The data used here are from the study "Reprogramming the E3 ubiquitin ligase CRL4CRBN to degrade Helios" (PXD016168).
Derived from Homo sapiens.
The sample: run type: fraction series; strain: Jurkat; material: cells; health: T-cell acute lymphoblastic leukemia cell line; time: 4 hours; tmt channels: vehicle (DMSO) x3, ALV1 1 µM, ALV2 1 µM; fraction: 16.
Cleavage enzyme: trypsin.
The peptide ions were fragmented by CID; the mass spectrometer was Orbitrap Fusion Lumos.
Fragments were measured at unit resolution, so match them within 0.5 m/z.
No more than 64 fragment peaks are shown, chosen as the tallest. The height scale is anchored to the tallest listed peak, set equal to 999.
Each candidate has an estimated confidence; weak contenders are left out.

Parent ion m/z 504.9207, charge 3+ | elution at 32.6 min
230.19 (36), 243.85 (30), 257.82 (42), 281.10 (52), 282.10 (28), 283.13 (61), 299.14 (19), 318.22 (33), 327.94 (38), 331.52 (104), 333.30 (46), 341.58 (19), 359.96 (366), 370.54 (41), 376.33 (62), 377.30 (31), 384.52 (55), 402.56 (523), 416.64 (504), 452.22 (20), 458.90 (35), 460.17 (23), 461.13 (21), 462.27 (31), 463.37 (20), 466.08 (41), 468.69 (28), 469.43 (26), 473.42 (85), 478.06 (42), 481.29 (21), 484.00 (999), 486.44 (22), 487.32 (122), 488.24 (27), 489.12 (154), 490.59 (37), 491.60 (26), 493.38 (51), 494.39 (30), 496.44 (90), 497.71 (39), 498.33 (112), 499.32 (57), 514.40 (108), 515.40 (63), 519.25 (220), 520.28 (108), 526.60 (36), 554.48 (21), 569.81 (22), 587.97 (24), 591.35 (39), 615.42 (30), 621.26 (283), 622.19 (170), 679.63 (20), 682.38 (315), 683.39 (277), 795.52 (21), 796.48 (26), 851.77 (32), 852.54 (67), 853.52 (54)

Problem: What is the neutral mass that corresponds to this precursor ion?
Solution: The expression (m/z − 1.00728) × 3 evaluates to 1511.740 Da.

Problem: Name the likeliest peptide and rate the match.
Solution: (tmt)-FHM(ox)GLYGETGR
Probability correct: 99%

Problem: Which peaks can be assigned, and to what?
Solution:
331.52: b3++
359.96: b4++
416.64: b5++
462.27: y4
486.44: a2
489.12: b6-H2O++
496.44: b2-H2O
514.40: b2
519.25: y5
682.38: y6
795.52: y7
852.54: y8

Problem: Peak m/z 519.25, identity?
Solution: The peak at m/z 519.25 belongs to y5, i.e. the last 5 residues (GETGR), charge 1+.

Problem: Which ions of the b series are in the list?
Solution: b2, b3, b4 and b5.

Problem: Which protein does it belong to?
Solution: Testis-expressed protein 264 (TEX264, Q9Y6I9), residues 52 to 62.